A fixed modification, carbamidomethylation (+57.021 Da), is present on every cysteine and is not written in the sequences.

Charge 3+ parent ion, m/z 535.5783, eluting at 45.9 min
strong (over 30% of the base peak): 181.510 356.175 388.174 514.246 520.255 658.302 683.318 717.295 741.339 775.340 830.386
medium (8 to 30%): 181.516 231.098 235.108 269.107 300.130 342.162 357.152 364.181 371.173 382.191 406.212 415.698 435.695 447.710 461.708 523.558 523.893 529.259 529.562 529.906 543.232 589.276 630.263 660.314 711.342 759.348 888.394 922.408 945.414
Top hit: M(ox)DRLGADFYNCVK (prob. 0.99)
Modifications: oxidation on M1; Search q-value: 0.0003
Peak identities:
| m/z | ion |
|---|---|
| 683.318 | y5 |
| 520.255 | y4 |
| 775.340 | b7 |
| 514.246 | b4-18 |
| 388.174 | b7^2+ |
| 830.386 | y6 |
| 922.408 | b8 |
| 415.698 | y6^2+ |
| 589.276 | b5 |
| 660.314 | b6 |
| 945.414 | y7 |
| 529.906 | precursor-17^3+ |
| 406.212 | y3 |
| 711.342 | b7-64 |
| 342.162 | y5^2+ |
| 461.708 | b8^2+ |

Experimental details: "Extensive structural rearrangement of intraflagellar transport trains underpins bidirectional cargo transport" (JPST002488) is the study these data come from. The material is from Chlamydomonas reinhardtii. Sample details: strain: CC-4422 (dhc1b-3, mt+); genotype: dhc1b-3 temperature-sensitive dynein-2 heavy chain mutant; material: cilia; treatment: 34 °C for 10 hours, in situ DSSO cross-linking; medium: Tris-acetate-phosphate (TAP); extract: DSSO cross-linked peptides, size exclusion chromatography fraction; fraction: SEC B12. Digestion was done with trypsin. Acquired on Orbitrap Eclipse.